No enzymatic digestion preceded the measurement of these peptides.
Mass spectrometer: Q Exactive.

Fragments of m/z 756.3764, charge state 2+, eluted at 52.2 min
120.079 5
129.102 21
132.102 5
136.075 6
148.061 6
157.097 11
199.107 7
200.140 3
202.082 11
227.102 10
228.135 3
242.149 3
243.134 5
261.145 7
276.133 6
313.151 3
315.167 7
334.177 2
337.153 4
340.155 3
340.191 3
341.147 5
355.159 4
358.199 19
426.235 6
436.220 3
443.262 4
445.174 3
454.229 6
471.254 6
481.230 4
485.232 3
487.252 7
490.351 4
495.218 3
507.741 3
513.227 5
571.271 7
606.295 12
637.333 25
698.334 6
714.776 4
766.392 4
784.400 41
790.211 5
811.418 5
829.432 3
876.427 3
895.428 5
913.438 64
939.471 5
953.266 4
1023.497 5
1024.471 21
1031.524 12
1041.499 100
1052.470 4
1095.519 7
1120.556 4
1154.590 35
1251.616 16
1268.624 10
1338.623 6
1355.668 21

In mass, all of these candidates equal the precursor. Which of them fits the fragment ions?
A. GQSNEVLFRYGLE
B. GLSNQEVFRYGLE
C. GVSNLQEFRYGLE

Answer: C

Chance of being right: 0.99
Fragment matches:
ion	m/z
y8	1041.499
y7	913.438
y6	784.400
y9	1154.590
y5	637.333
y8-17	1024.471
a2	129.102
y11	1355.668
b11	1251.616
b9	1031.524
SN internal	202.082
b2	157.097
y10	1268.624
y2	261.145
SNL internal	315.167
immonium Y	136.075
y11-17	1338.623
b5	471.254
b5-17	454.229
y1	148.061
y2-18	243.134
y8-18	1023.497
b4-17	341.147
immonium F	120.079
y7-18	895.428
a5	443.262
y4	481.230
y6-18	766.392
NL internal	228.135
LQ internal	242.149
NL-28 internal	200.140
YGL internal	334.177